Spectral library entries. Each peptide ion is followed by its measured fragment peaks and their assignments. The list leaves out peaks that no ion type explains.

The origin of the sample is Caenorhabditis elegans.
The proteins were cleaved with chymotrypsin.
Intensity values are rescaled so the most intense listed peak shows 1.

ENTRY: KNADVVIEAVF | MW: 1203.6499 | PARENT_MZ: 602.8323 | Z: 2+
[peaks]
• 120.081 = 0.230 F immonium
• 143.118 = 0.079 int. AV-CO
• 166.086 = 0.345 y1
• 171.113 = 0.049 int. AV
• 173.092 = 0.029 int. EA-CO
• 183.076 = 0.035 int. EA-H2O
• 186.087 = 0.033 int. NA
• 201.087 = 0.079 int. EA
• 213.160 = 0.056 int. VI
• 215.139 = 0.063 int. IE-CO
• 243.134 = 0.191 int. IE
• 265.154 = 0.117 y2
• 286.140 = 0.036 int. ADV
• 314.173 = 0.057 b6²⁺
• 370.720 = 0.119 b7²⁺
• 400.182 = 0.103 int. NADV
• 411.199 = 0.043 b4-H2O
• 429.207 = 0.043 b4
• 435.240 = 0.083 b8²⁺
• 500.284 = 0.069 a5
• 528.277 = 0.236 b5
• 599.354 = 0.063 a6
• 610.319 = 0.047 b6-NH3
• 627.347 = 1.000 b6
• 740.431 = 0.583 b7
• 851.465 = 0.056 b8-H2O
• 852.447 = 0.058 b8-NH3
• 869.474 = 0.589 b8
• 912.518 = 0.064 a9
• 940.512 = 0.383 b9
• 1039.581 = 0.052 b10
P(correct): 99%